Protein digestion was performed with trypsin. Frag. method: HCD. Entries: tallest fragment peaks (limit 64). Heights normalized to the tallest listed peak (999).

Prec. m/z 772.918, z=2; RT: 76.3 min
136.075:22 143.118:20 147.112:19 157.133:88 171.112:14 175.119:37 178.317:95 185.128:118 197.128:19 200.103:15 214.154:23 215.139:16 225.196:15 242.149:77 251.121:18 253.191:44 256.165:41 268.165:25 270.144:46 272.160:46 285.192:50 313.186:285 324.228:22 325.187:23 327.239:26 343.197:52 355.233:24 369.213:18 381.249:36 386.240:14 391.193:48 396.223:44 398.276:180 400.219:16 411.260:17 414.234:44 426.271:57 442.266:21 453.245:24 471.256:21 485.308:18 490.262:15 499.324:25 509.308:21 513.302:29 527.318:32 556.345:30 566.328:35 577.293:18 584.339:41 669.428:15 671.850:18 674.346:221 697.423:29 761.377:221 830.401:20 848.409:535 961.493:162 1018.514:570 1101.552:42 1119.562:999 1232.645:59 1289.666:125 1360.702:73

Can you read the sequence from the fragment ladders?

Precursor m/z 772.918, charge 2+, neutral mass 1543.821 Da.

y series, read from the C-terminus, starting from water plus a proton (19.018):
y1 175.119: +156.101 = R
y3 391.193: +216.074 = tentatively D + T, or E + S, order unknown
y4 490.262: +99.069 = V
y5 577.293: +87.031 = S
y6 674.346: +97.053 = P
y7 761.377: +87.031 = S
y8 848.409: +87.032 = S
y9 961.493: +113.084 = L/I
y10 1018.514: +57.021 = G
y11 1119.562: +101.048 = T
y12 1232.645: +113.083 = L/I
y13 1289.666: +57.021 = G
y14 1360.702: +71.036 = A
The last y ion falls 184.13 short of MH+, which corresponds to tentatively A + L/I, order unknown

The b series goes from the N-terminus, and its starting value is a proton (1.007):
b2 185.128: +184.121 = tentatively A + L/I, order unknown
b3 256.165: +71.037 = A
b4 313.186: +57.021 = G
b5 426.271: +113.085 = L/I
b6 527.318: +101.047 = T
b7 584.339: +57.021 = G
b8 697.423: +113.084 = L/I

What the steps support is [184.121 Da]AGLTGLSSPSV[216.074 Da]R; they leave the rest open. Read L as L or I.

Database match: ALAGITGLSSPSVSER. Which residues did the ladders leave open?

The gap of 184.121 is AL, calculated 184.121.
The gap of 216.074 is SE, calculated 216.075.
Total: 1543.821 Da calculated, 1543.821 Da from the precursor.

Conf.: 99%
Fragment assignments: 175.12 y1, 391.19 y3, 490.26 y4, 577.29 y5, 674.35 y6, 761.38 y7, 848.41 y8, 961.49 y9, 1018.51 y10, 1119.56 y11, 1232.65 y12, 1289.67 y13, 1360.70 y14, 185.13 b2, 256.17 b3, 313.19 b4, 426.27 b5, 527.32 b6, 584.34 b7, 697.42 b8, 830.40 y8-18, 1101.55 y11-18, 671.85 y14-18^2, 509.31 b6-18, 566.33 b7-18, 157.13 a2, 285.19 a4, 398.28 a5, 499.32 a6, 556.35 a7, 669.43 a8, 143.12 int(GI-28), 171.11 int(GI), 197.13 int(IT-18), 215.14 int(IT), 242.15 int(LAG), 272.16 int(GIT), 343.20 int(AGIT), 355.23 int(LAGI)